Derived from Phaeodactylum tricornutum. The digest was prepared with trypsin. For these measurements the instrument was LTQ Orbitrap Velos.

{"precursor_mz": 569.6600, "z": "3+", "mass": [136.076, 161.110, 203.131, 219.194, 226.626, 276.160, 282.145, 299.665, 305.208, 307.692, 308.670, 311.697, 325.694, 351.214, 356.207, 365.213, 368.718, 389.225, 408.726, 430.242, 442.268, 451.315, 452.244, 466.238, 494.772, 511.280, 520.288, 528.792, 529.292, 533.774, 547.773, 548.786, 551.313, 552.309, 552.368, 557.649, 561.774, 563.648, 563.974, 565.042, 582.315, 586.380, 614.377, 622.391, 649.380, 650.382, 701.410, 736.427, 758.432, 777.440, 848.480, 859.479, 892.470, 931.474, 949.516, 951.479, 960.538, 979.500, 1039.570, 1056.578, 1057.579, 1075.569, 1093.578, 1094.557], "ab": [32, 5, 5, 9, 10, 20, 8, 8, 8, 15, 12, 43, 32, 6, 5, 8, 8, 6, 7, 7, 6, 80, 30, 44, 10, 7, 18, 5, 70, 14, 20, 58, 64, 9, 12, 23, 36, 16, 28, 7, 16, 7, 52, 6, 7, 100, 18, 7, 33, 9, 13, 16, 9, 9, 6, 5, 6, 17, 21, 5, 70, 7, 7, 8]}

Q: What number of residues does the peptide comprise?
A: It has 10 residues.

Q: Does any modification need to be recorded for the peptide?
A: Yep: an iTRAQ 8-plex tag on the N-terminus, oxidation on M1 and an iTRAQ 8-plex tag on K10.

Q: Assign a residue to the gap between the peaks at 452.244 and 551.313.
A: The separation is 99.069, consistent with valine (V) at residue mass 99.068.

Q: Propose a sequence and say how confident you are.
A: {"[iTRAQ8plex]-M[Oxidation]VVPTTGSYK[iTRAQ8plex]": "almost certain"}

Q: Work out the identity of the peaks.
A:
- 451.315: y1+
- 614.377: y2+
- 307.692: y2++
- 701.410: y3+
- 758.432: y4+
- 859.479: y5+
- 430.242: y5++
- 1057.579: y7+
- 529.292: y7++
- 452.244: b1+
- 551.313: b2+
- 650.382: b3+
- 848.480: b5+
- 1093.578: b8+
- 1039.570: y7-H2O+
- 520.288: y7-H2O++
- 586.380: b3-CH4SO+
- 1075.569: b8-H2O+
- 622.391: a3+
- 563.648: parent-H2O+++
- 563.974: parent-NH3+++
- 136.076: immonium Y
- 305.208: whole tag

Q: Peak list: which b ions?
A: b1, b2, b3, b5 and b8.